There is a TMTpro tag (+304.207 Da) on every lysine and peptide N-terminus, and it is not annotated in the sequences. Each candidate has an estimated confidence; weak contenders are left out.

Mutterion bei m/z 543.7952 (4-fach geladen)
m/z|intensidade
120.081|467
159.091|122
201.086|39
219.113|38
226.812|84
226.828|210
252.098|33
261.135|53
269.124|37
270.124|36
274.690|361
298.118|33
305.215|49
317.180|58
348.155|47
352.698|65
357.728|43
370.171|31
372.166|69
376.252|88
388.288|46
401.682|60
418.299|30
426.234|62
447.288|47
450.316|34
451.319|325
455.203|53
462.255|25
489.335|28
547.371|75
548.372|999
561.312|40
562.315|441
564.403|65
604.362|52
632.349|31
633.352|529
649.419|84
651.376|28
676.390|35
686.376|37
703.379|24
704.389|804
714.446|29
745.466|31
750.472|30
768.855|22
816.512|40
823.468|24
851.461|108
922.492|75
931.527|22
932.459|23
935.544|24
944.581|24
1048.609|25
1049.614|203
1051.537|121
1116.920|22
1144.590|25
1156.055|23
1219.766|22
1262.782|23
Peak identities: 120.081 -> immonium F | 159.091 -> immonium W | 201.086 -> internal-AE | 219.113 -> internal-AF | 274.690 -> y2++ | 305.215 -> whole tag | 348.155 -> internal-FAE | 372.166 -> internal-WGQ | 376.252 -> b1+ | 447.288 -> b2+ | 451.319 -> y1+ | 548.372 -> y2+ | 561.312 -> y7++ | 562.315 -> b3+ | 633.352 -> b4+ | 649.419 -> y3+ | 676.390 -> a5+ | 686.376 -> b5-H2O+ | 704.389 -> b5+ | 750.472 -> y4+ | 823.468 -> a6+ | 851.461 -> b6+ | 922.492 -> b7+ | 935.544 -> y6+ | 1051.537 -> b8+
Likeliest peptide: AADAAFAEWGQTTPK [very high]
PTMs: only the fixed ones
Formula: C86[13C]14H152N20[15N]4O29
Calculated monoisotopic mass: 2171.1508 Da
Error: +0.4 ppm
Matched intensity: 73%
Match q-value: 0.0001

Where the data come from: The proteins had been digested by trypsin. Acquisition instrument: Orbitrap Fusion Lumos.